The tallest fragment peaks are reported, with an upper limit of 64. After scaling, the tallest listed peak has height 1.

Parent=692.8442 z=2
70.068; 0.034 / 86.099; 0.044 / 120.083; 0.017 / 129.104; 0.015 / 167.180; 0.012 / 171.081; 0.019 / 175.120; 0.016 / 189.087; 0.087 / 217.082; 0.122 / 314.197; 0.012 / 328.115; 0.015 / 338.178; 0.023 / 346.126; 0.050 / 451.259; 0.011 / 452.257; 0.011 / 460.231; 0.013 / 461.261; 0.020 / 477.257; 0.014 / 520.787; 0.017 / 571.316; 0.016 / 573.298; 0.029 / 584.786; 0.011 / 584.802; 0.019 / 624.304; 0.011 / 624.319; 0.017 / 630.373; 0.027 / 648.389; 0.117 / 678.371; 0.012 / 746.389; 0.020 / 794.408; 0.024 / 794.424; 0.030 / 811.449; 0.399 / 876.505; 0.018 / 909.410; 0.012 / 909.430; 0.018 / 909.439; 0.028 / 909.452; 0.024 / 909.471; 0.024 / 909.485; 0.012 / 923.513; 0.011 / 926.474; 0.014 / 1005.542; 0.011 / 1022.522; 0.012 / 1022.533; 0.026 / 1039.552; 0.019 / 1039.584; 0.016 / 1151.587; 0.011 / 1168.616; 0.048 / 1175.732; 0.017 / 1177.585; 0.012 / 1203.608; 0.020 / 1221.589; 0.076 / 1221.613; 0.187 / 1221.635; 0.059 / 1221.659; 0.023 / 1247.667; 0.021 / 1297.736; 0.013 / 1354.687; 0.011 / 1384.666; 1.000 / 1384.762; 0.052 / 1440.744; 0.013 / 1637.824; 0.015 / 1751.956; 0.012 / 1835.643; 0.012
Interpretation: SEELDGLFRRY [99%]
Mods: none | Molecular formula: C61H93N17O20 | Precursor error: -3.2 ppm | Share of listed intensity explained: 32% | Backbone bonds with an ion: 6 of 10 | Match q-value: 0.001 | Species: Homo sapiens | Precursor neutral mass: 1383.674 Da | Residues whose order the peaks leave open: S1-E2, G6-R9
Assigned peaks: 86.099 immonium L/I | 120.083 immonium F | 189.087 a2 | 217.082 b2 | 328.115 b3-H2O | 338.178 y2 | 346.126 b3 | 477.257 y3-NH3 | 584.802 y9^2+ | 624.319 y4-NH3 | 794.424 y6-NH3 | 811.449 y6 | 909.452 y7-NH3 | 926.474 y7 | 1022.533 y8-NH3 | 1039.584 y8 | 1151.587 y9-NH3 | 1168.616 y9 | 1203.608 b10

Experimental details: Sample origin: Homo sapiens. Conditions of this sample: strain: LCL 721.220; material: B-lymphoblast cell line; genotype: HLA-B*44:02 with tapasin; extract: MHC class I immunoaffinity purified peptides, acid eluted; fraction: 3. No protease was used to prepare these peptides. The data come from TripleTOF 5600.